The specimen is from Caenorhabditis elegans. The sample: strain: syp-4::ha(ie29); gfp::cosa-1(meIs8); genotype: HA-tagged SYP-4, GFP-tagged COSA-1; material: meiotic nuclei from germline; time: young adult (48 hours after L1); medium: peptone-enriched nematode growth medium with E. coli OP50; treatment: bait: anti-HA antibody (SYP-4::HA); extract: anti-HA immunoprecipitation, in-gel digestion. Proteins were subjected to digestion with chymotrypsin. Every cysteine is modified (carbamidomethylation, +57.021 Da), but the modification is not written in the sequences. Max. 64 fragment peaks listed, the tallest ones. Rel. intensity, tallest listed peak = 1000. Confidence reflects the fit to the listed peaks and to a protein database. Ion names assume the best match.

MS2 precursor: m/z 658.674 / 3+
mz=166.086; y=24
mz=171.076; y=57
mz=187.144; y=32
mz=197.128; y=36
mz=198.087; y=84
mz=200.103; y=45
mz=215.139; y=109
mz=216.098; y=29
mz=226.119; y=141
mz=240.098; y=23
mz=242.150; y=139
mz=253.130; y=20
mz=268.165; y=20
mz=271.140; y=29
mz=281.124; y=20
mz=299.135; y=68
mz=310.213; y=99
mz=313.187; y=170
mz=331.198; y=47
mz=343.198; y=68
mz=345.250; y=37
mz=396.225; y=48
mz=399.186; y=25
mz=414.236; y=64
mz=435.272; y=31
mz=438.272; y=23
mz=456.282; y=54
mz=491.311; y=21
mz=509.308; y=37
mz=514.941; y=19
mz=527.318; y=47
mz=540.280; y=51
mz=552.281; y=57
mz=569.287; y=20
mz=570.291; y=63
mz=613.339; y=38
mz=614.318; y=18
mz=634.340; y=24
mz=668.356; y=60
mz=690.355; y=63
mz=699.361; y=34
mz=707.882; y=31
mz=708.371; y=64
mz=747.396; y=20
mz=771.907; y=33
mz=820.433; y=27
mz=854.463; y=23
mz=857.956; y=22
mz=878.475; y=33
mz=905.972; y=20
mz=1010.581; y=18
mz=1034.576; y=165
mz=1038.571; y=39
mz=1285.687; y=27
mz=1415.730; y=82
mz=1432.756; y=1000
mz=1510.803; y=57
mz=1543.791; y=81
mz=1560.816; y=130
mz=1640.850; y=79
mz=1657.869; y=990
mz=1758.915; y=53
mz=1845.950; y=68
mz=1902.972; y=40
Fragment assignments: y1 at 166.09; b3-H2O at 198.09; b3 at 216.10; int(PQ) at 226.12; b4-H2O at 299.14; y6 2+ at 396.23; int(PSVD) at 399.19; y3 at 435.27; y11 2+ at 668.36; y12-H2O 2+ at 707.88; y12-NH3 2+ at 708.37; y13-H2O 2+ at 771.91; y14-H2O 2+ at 820.43; y7 at 878.48; y8 at 1034.58; y12-NH3 at 1415.73; y12 at 1432.76; y13-NH3 at 1543.79; y13 at 1560.82; y14-NH3 at 1640.85; y14 at 1657.87; y15 at 1758.92; y16 at 1845.95; y17 at 1902.97
Sequence: AGSTPQPSVDRSNIERLF
Conf.: confident
Explained intensity: 65%
Species: Caenorhabditis elegans
Neutral mass: 1973.000 Da
Order not shown by the fragments: S8-D10, N13-E15, R16-L17